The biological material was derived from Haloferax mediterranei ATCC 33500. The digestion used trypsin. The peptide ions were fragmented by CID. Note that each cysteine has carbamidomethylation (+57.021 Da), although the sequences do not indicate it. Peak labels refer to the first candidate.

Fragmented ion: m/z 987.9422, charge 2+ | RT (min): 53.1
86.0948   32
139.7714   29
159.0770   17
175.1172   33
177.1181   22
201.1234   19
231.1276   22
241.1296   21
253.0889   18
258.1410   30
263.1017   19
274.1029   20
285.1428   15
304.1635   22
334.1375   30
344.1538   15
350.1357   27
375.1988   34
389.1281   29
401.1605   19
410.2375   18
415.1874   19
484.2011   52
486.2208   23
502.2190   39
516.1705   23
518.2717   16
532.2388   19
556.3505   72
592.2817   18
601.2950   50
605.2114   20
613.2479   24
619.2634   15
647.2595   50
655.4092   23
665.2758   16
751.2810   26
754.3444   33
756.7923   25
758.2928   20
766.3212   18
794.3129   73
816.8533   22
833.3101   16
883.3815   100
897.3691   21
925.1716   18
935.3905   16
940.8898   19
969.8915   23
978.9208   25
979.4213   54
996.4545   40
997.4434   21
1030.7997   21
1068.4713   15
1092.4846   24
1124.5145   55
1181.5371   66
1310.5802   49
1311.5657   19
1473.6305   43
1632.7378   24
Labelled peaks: 175.1172 [y1 +R] | 304.1635 [y2 +E] | 375.1988 [y3 +A] | 754.3444 [y6 +YSE] | 883.3815 [y7 +E] | 996.4545 [y8 +I] | 1124.5145 [y10 +GA] | 1181.5371 [y11 +G] | 1310.5802 [y12 +E] | 1473.6305 [y13 +Y] | 401.1605 [b4] | 502.2190 [b5 +T] | 665.2758 [b6 +Y] | 794.3129 [b7 +E] | 1092.4846 [b11] | 484.2011 [b5-H2O] | 647.2595 [b6-H2O] | 201.1234 [a2] | 766.3212 [a7] | 978.9208 [precursor-H2O++] | 979.4213 [precursor-NH3++] | 159.0770 [int. GT] | 274.1029 [int. DGT] | 350.1357 [int. YEG] | 86.0948 [immonium L/I]
Best match: DLDGTYEGGAIEYSEAER (probable)
Formula: C83H123N21O35
Mass error: +10.5 ppm
Matched intensity: 52%
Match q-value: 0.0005
From protein: Cytochrome B (norB, I3R6L7)
Position in protein: 127-144
Order taken from the database: D1-G4, G9-A10, Y13-E15